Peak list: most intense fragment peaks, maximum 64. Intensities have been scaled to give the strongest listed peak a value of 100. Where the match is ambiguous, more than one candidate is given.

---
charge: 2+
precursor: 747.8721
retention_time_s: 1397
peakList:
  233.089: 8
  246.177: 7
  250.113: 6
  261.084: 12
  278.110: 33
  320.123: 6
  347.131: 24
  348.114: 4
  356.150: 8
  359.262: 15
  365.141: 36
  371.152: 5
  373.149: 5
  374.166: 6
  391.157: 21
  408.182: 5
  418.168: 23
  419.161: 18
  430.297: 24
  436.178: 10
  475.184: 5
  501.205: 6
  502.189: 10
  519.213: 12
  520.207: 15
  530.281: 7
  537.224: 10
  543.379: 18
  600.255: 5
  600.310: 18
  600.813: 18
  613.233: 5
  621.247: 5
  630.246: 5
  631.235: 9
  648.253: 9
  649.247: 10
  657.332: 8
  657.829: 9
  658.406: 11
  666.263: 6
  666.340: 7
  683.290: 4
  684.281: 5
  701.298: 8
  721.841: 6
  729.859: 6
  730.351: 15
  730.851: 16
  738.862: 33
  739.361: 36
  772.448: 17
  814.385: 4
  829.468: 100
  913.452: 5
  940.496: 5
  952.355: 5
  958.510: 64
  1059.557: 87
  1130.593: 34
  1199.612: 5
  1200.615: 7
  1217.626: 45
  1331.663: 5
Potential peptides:
1. YNSATEGNDIALVK - almost certain, 99%
Calculated mass: 1493.7362 Da
Error: -4.4 ppm
Precursor neutral mass: 1493.730 Da
Order not fixed by the main ion series: V13-K14
Fragment matches:
y(2) 246.18
y(3) 359.26
y(4) 430.30
y(5) 543.38
y(6) 658.41
y(7) 772.45
y(8) 829.47
y(9) 958.51
y(10) 1059.56
y(10)(2+) 530.28
y(11) 1130.59
y(12) 1217.63
y(13) 1331.66
y(13)(2+) 666.34
b(2) 278.11
b(3) 365.14
b(4) 436.18
b(5) 537.22
b(6) 666.26
b(9) 952.36
y(9)-H2O 940.50
y(12)-H2O 1199.61
y(12)-H2O(2+) 600.31
y(13)-H2O(2+) 657.33
y(13)-NH3(2+) 657.83
b(2)-NH3 261.08
b(3)-H2O 347.13
b(3)-NH3 348.11
b(4)-H2O 418.17
b(5)-H2O 519.21
b(6)-H2O 648.25
a(2) 250.11
a(4) 408.18
prec-H2O(2+) 738.86
int NSAT 374.17
y(12)-H2O(2+) M+1 600.81
prec-H2O(2+) M+1 739.36

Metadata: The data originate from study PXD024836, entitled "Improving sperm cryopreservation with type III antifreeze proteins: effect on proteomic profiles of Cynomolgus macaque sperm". Sample conditions: organism: Macaca fascicularis; material: sperm. The digestion used trypsin. Measurements were performed with timsTOF Pro as the instrument.